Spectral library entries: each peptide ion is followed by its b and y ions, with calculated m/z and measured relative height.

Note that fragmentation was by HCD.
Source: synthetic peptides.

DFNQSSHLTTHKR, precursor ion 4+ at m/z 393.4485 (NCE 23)
175.119 10 y1
220.640 5 y3^2
263.103 23 b2
298.175 4 y7^3
303.214 6 y2
321.688 7 y5^2
327.186 9 y8^3
356.197 24 y9^3
378.230 7 y6^2
398.883 15 y10^3
436.897 100 y11^3
440.273 4 y3
446.759 8 y7^2
485.920 15 y12^3
490.275 17 y8^2
533.791 98 y9^2
541.320 5 y4
597.821 13 y10^2
642.368 13 y5
654.842 5 y11^2
755.452 7 y6

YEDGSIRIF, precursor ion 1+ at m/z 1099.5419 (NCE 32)
293.113 3 b2
408.140 3 b3
435.271 3 y3
465.162 2 b4
548.355 3 y4
552.194 6 b5
665.278 3 b6
692.409 100 y6
807.436 23 y7
821.379 23 b7
934.463 7 b8

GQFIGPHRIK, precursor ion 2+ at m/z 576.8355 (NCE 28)
147.113 37 y1
186.087 46 b2
260.197 7 y2
333.156 49 b3
354.219 9 y6^2
410.761 14 y7^2
416.298 8 y3
446.240 5 b4
447.241 12 b8^2
484.295 33 y8^2
503.783 6 b9^2
650.410 34 y5
707.431 100 y6
820.515 27 y7
893.474 5 b8
967.584 30 y8

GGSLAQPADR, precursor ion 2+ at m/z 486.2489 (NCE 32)
115.050 1 b2
175.119 16 y1
202.082 17 b3
290.146 2 y2
293.651 1 y5^2
315.166 5 b4
361.183 3 y3
385.711 1 y7^2
386.203 7 b5
458.236 100 y4
514.262 2 b6
586.294 39 y5
657.331 84 y6
770.416 8 y7
857.448 2 y8

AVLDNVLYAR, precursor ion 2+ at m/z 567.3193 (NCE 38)
171.113 87 b2
175.119 59 y1
246.156 17 y2
284.197 7 b3
409.219 48 y3
513.267 7 b5
522.303 88 y4
621.372 25 y5
735.415 79 y6
850.442 100 y7
963.526 98 y8

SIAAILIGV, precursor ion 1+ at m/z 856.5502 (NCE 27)
201.123 5 b2
272.160 16 b3
288.192 4 y3
343.198 66 b4
401.276 7 y4
456.282 92 b5
569.366 100 b6
682.450 16 b7
739.471 5 b8